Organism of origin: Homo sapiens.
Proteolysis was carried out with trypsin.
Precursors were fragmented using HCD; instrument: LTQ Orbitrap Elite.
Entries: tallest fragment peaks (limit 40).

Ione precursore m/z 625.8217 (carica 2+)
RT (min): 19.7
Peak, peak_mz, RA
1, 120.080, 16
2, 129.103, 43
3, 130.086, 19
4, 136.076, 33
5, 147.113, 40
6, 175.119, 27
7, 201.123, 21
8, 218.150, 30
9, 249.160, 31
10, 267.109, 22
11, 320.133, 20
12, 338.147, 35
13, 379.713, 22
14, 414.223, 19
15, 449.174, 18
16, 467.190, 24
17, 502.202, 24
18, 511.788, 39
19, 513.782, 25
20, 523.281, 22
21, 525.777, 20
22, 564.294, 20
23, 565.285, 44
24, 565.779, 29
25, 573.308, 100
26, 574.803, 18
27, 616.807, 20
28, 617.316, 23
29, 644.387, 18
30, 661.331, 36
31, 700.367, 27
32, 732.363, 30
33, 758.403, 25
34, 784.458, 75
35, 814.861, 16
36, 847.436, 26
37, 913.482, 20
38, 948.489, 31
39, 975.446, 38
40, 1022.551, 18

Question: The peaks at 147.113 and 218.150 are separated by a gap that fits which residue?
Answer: Gap of 71.037 observed, consistent with residue mass 71.037 for alanine (A).

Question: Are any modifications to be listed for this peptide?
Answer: No, none to report.

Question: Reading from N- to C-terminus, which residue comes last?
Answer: It is lysine (K).

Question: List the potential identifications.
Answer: EAHEPLAVADAK, probability 99%

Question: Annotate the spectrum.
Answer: 129.103 -> y1-18 | 130.086 -> y1-17 | 147.113 -> y1 | 201.123 -> y2-17 | 218.150 -> y2 | 320.133 -> b3-18 | 338.147 -> b3 | 449.174 -> b4-18 | 467.190 -> b4 | 617.316 -> precursor-17(2+) | 784.458 -> y8 | 847.436 -> b8

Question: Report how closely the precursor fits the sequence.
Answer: Error in ppm: -1.1 (calculated m/z 625.8224).

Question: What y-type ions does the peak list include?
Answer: y1, y2 and y8.

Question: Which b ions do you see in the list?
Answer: b3, b4 and b8.